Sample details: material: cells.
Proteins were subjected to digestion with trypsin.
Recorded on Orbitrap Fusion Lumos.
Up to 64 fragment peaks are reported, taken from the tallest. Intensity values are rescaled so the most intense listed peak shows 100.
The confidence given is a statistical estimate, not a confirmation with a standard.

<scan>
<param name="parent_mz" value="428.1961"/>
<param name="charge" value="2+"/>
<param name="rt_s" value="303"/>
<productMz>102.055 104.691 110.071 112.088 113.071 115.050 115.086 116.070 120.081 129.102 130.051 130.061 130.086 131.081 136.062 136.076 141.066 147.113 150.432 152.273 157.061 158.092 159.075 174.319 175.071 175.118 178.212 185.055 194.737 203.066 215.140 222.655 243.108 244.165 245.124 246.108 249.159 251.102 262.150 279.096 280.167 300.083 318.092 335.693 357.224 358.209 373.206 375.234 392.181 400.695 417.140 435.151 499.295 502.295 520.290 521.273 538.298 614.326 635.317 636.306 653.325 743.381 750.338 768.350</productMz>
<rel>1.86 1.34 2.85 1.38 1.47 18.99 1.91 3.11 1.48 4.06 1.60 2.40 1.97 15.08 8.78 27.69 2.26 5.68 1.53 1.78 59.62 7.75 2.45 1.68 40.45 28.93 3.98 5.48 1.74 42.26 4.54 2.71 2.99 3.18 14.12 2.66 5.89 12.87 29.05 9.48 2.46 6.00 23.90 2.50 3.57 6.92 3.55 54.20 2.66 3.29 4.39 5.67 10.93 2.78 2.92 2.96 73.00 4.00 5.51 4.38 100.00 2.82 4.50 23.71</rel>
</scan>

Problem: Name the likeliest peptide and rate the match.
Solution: SDDYLSR
Match probability: 0.99
Competing matches: none

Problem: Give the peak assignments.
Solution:
  112.088 immonium R-17
  136.076 immonium Y
  158.092 y_1-17
  175.071 a_2
  175.118 y_1
  185.055 b_2-18
  203.066 b_2
  245.124 y_2-17
  251.102 internal DY-28
  262.150 y_2
  279.096 internal DY
  300.083 b_3-18
  318.092 b_3
  357.224 y_3-18
  358.209 y_3-17
  375.234 y_3
  392.181 internal DYL
  520.290 y_4-18
  521.273 y_4-17
  538.298 y_4
  635.317 y_5-18
  653.325 y_5
  750.338 y_6-18
  768.350 y_6

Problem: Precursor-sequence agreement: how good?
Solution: +0.7 ppm, based on a calculated m/z of 428.1958.

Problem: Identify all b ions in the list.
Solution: b2 and b3.